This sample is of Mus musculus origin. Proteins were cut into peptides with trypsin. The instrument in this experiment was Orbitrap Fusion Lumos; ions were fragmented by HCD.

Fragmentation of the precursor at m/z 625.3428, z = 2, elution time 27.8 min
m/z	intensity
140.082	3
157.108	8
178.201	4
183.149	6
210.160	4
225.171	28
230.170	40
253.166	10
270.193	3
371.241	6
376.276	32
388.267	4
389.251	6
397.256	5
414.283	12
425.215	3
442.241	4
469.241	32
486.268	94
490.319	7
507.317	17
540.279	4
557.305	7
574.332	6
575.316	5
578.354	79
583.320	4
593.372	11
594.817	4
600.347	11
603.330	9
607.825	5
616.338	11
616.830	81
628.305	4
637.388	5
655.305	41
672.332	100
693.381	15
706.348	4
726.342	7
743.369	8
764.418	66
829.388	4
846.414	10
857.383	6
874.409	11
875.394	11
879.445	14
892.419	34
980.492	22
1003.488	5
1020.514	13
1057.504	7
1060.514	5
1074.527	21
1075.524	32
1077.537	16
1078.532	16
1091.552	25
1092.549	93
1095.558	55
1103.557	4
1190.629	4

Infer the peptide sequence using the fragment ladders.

A precursor at m/z 625.3428 with charge 2+ means a neutral mass of 1248.671 Da.

y ladder as read from the C-terminus, with water plus a proton (19.018) as the base:
y1 376.276: +357.258 = K(+229.16)
y2 507.317: +131.041 = M
y3 578.354: +71.037 = A
y4 693.381: +115.027 = D
y5 764.418: +71.037 = A
y6 879.445: +115.027 = D
y7 980.492: +101.047 = T
From the final y ion to the whole peptide (MH+): 269.19 = a gap (could be L/I + R, in either order)

b series, N-terminal residue first, counted from a proton (1.007):
b2 270.193: +269.186 = a gap (could be L/I + R, in either order)
b3 371.241: +101.048 = T
b4 486.268: +115.027 = D
b5 557.305: +71.037 = A
b6 672.332: +115.027 = D
b7 743.369: +71.037 = A
b8 874.409: +131.040 = M
From: last b ion; to: whole peptide (MH+ - H2O); difference: 357.26 = K(+229.16)

Partial sequence: <gap 269.186>TDADAMK[+229.1629].

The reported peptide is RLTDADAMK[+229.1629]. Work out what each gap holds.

269.186 = RL (calculated 269.185)
The whole peptide comes to 1248.670 Da, against 1248.671 measured.

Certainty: 99%
Fragment assignments: b6 672.332, b4 486.268, parent-17^2+ 616.830, y3 578.354, y5 764.418, b6-17 655.305, whole tag 230.170, b4-17 469.241, y1 376.276, y7 980.492, y2 507.317, y4 693.381, y6 879.445, b8 874.409, parent-18^2+ 616.338, b2-17 253.166, a8 846.414, b7 743.369, b5 557.305, b7-17 726.342, b3 371.241, b8-17 857.383, b5-17 540.279, b2 270.193